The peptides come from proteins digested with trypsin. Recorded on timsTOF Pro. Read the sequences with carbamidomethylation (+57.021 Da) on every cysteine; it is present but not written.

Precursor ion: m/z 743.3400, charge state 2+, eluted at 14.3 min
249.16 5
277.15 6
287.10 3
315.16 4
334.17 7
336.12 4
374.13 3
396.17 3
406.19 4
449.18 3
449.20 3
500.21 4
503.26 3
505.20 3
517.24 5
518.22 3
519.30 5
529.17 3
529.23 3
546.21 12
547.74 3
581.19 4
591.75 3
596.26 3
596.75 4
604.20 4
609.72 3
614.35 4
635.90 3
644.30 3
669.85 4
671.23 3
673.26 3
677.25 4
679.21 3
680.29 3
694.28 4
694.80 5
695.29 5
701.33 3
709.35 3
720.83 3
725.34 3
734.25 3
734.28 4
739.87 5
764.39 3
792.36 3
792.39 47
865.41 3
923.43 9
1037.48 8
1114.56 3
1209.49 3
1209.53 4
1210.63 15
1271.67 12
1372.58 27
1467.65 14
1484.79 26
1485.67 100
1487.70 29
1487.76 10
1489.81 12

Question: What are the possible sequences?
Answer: LYGDNMGESCLVK
ID confidence: high, 99%
Other contenders: n/a

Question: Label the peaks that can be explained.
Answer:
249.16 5 a2
277.15 6 b2
287.10 3 internal GDN
315.16 4 none
334.17 7 b3
336.12 4 internal YGD
374.13 3 none
396.17 3 none
406.19 4 none
449.18 3 none
449.20 3 b4
500.21 4 none
503.26 3 none
505.20 3 none
517.24 5 none
518.22 3 none
519.30 5 y4
529.17 3 none
529.23 3 none
546.21 12 b5-NH3
547.74 3 none
581.19 4 none
591.75 3 none
596.26 3 y11-H2O++
596.75 4 y11-NH3++
604.20 4 none
609.72 3 none
614.35 4 none
635.90 3 none
644.30 3 none
669.85 4 none
671.23 3 none
673.26 3 none
677.25 4 b6-NH3
679.21 3 none
680.29 3 none
694.28 4 b6
694.80 5 none
695.29 5 none
701.33 3 none
709.35 3 none
720.83 3 none
725.34 3 none
734.25 3 none
734.28 4 b7-NH3
739.87 5 none
764.39 3 none
792.36 3 none
792.39 47 y7
865.41 3 none
923.43 9 y8
1037.48 8 y9
1114.56 3 none
1209.49 3 none
1209.53 4 y11
1210.63 15 none
1271.67 12 none
1372.58 27 y12
1467.65 14 none
1484.79 26 none
1485.67 100 precursor
1487.70 29 none
1487.76 10 none
1489.81 12 none

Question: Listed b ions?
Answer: b2, b3, b4 and b6.